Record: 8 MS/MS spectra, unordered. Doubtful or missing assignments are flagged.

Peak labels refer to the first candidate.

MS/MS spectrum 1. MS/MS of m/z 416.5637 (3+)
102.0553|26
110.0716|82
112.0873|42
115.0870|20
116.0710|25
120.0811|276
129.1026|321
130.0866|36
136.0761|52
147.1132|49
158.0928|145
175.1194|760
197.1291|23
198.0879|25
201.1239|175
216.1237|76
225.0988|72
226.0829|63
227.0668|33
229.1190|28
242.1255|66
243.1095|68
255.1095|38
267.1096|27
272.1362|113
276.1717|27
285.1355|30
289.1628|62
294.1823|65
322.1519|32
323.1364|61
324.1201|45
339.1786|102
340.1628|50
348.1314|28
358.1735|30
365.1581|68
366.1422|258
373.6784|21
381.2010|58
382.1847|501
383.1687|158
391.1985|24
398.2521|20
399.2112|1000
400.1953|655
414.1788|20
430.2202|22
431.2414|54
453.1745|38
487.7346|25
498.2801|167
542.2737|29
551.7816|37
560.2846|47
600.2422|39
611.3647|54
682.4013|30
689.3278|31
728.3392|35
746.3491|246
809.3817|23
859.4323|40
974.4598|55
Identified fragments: -
Ranking: not identified

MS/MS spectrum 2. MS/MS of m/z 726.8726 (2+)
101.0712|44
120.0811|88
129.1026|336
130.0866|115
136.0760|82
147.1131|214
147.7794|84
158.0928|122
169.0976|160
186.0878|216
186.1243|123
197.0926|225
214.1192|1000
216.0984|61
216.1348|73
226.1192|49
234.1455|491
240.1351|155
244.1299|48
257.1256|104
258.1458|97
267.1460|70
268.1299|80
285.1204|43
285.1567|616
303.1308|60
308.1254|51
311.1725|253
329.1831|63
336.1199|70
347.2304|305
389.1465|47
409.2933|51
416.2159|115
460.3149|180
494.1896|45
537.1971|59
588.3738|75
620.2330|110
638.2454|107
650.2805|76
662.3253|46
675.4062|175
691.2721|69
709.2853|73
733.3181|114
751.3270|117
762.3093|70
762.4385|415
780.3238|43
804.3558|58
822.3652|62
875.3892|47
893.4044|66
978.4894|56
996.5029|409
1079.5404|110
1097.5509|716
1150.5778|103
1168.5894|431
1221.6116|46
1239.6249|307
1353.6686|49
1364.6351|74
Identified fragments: -
Ranking: unassigned

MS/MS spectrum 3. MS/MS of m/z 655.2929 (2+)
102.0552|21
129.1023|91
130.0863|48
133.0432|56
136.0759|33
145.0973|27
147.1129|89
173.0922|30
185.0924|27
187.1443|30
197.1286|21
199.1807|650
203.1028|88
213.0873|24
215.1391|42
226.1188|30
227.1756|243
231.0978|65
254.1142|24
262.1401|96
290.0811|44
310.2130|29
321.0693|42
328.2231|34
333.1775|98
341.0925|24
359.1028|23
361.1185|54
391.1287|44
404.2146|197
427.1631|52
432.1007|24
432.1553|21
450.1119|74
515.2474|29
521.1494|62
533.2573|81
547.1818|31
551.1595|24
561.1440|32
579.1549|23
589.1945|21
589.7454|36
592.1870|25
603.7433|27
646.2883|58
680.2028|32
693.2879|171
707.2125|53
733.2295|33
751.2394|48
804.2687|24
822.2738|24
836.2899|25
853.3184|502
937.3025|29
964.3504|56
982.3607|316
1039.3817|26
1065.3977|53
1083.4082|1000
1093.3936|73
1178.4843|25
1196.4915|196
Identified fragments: -
Ranking: no confident match

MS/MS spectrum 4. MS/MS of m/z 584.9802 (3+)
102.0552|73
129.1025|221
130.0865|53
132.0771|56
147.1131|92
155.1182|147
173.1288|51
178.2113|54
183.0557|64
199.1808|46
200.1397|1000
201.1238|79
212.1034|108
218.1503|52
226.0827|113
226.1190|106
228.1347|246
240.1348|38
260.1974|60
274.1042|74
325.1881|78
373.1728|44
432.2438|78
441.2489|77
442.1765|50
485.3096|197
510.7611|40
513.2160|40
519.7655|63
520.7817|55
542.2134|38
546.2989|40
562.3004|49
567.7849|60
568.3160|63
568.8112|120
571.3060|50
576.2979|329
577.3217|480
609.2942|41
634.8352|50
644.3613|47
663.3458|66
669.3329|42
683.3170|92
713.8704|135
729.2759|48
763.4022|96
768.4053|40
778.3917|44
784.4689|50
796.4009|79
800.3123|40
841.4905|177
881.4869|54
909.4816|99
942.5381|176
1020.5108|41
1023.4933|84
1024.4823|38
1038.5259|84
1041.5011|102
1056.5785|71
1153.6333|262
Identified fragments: -
Ranking: not identified

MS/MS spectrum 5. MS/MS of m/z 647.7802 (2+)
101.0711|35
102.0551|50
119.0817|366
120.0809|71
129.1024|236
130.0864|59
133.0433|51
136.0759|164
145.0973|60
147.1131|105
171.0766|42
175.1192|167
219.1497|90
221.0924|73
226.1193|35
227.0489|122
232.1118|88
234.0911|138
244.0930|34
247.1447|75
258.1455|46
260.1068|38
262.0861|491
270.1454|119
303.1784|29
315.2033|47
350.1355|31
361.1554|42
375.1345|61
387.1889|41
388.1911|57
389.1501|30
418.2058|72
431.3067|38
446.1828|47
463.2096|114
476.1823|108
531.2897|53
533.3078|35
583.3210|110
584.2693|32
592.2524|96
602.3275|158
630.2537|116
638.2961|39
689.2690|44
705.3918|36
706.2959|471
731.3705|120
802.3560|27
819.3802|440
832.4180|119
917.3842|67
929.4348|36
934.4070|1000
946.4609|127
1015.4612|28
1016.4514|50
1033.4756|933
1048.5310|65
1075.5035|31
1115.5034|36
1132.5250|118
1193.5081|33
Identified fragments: -
Ranking: unassigned

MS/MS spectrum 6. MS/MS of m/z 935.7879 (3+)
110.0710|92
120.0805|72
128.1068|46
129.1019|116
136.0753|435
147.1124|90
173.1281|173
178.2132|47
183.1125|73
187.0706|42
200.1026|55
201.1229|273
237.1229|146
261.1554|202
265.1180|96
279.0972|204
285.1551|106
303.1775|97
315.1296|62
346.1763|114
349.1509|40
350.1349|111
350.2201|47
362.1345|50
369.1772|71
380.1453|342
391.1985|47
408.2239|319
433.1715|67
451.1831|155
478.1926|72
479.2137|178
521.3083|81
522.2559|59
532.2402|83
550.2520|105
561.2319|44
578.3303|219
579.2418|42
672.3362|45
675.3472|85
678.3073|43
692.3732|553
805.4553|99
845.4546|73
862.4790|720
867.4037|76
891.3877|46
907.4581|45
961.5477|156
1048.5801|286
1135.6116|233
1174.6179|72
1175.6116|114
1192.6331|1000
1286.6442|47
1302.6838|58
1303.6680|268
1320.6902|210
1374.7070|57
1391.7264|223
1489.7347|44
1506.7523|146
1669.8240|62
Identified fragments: imm(F) = 120.0805, y1-H2O = 129.1019, imm(Y) = 136.0753, y1 = 147.1124, internal VT-CO = 173.1281, internal VT-H2O = 183.1125, internal DA = 187.0706, internal AQ = 200.1026, internal VT = 201.1229, y2 = 261.1554, internal GIN = 285.1551, internal DAQ = 315.1296, y3-NH3 = 391.1985, y3 = 408.2239, y4 = 521.3083, y5 = 578.3303, y6-NH3 = 675.3472, y6 = 692.3732, y7 = 805.4553, y8-NH3 = 845.4546, y8 = 862.4790, y9 = 961.5477, y10 = 1048.5801, y11 = 1135.6116, y12-H2O = 1174.6179, y12-NH3 = 1175.6116, y12 = 1192.6331, y13-H2O = 1302.6838, y13-NH3 = 1303.6680, y13 = 1320.6902, y14-NH3 = 1374.7070, y14 = 1391.7264, y15-NH3 = 1489.7347, y15 = 1506.7523
Ranking:
* [+42.0106]-KIN[+0.9840]NNTKVTY[+79.9663]DAQGSSVGINGLFNK [0.30]
* KIN[+0.9840]NNT[+79.9663]K[+42.0106]VTYDAQGSSVGINGLFNK [0.20]
* [+42.0106]-KINNNT[+79.9663]KVTYDAQGSSVGINGLFNK isolated at M+1 [0.15]
* [+42.0106]-KIN[+0.9840]NNT[+79.9663]KVTYDAQGSSVGINGLFNK [0.10]

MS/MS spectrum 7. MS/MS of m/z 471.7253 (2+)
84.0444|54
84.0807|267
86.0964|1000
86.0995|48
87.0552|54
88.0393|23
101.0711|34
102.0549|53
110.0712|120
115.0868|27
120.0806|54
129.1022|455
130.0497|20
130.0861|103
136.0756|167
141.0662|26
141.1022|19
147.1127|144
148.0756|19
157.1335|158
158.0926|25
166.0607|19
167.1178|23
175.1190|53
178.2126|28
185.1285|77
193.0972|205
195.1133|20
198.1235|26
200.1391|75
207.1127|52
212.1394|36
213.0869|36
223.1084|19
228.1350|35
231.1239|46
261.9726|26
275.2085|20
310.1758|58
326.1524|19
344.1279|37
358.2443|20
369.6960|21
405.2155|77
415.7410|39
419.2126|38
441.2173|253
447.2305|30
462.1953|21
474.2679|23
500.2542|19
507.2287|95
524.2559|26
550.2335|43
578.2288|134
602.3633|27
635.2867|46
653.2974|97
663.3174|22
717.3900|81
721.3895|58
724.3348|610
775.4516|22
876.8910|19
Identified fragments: -
Ranking: not identified

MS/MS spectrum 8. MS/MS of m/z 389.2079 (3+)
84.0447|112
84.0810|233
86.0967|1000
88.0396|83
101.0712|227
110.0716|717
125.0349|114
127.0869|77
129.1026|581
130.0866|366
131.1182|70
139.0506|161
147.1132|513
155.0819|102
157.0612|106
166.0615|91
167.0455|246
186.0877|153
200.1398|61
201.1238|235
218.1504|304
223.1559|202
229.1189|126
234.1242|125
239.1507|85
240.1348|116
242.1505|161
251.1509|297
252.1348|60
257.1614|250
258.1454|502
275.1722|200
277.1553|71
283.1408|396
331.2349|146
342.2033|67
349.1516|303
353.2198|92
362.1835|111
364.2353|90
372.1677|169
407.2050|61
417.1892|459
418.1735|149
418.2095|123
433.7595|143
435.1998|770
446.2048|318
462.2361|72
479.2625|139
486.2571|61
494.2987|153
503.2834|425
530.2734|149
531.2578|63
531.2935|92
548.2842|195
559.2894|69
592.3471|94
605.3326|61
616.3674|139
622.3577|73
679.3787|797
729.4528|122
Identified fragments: imm(Q-NH3) = 84.0447, imm(K-NH3) = 84.0810, imm(L/I) = 86.0967, imm(Q) = 101.0712, y1-H2O = 129.1026, y1-NH3 = 130.0866, y1 = 147.1132, b2-H3PO4 = 240.1348, y2-H2O = 257.1614, y2-NH3 = 258.1454, y2 = 275.1722, internal IIN[+0.9840] = 342.2033, y4-NH3 = 486.2571, y4 = 503.2834, y5 = 616.3674, y6 = 729.4528
Ranking:
* [+42.0106]-KS[+79.9663]VIIIN[+0.9840]QK [0.98]
Mods: acetylation on the N-terminus, phosphorylation on S2 and deamidation on N7
Formula: C49H89N12O18P
Order not fixed by the main ion series: K1-V3, I6-N7

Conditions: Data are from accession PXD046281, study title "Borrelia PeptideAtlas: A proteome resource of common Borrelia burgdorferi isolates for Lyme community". Source species: Borreliella burgdorferi. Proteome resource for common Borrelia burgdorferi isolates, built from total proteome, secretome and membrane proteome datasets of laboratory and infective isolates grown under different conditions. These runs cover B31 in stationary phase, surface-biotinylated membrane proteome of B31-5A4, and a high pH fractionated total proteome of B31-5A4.